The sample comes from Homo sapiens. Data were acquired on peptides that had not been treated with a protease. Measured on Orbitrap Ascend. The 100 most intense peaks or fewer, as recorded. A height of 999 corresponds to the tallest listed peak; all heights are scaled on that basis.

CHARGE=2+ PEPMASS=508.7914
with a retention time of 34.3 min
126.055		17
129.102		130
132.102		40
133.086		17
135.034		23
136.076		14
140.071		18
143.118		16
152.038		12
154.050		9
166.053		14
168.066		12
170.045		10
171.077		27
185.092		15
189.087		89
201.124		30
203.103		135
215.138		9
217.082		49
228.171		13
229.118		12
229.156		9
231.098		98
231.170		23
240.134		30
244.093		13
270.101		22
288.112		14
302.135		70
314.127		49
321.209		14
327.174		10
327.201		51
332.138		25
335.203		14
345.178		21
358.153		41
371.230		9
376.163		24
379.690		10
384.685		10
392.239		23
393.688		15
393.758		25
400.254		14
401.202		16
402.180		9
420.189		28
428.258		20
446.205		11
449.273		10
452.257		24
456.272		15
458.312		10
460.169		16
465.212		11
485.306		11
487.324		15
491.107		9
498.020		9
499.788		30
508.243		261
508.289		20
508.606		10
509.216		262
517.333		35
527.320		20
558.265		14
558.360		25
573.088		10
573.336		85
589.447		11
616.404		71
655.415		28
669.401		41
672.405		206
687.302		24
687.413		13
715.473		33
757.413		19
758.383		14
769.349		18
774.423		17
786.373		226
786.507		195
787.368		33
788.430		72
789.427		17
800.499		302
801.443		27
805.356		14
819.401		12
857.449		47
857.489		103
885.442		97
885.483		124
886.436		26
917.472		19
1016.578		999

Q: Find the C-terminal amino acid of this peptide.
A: Leucine or isoleucine (L/I).

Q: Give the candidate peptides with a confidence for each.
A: SEKVDRAVL
Probability correct: 99%

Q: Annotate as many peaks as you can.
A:
y1+ 132.102
a2+ 189.087
b2+ 217.082
y2+ 231.170
b3+ 345.178
y7-NH3++ 392.239
y8-H2O++ 456.272
y4+ 458.312
precursor-H2O++ 499.788
y5+ 573.336
y6+ 672.405
y7+ 800.499
a8+ 857.489
b8+ 885.483
precursor+ 1016.578
Likely interfering peptide: TEAVVKEKL, charge 2, m/z 508.80; its peaks: b2+ 231.098, b3+ 302.135, b4+ 401.202, y4+ 517.333, y5+ 616.404, y6+ 715.473, b7+ 757.413, y7+ 786.507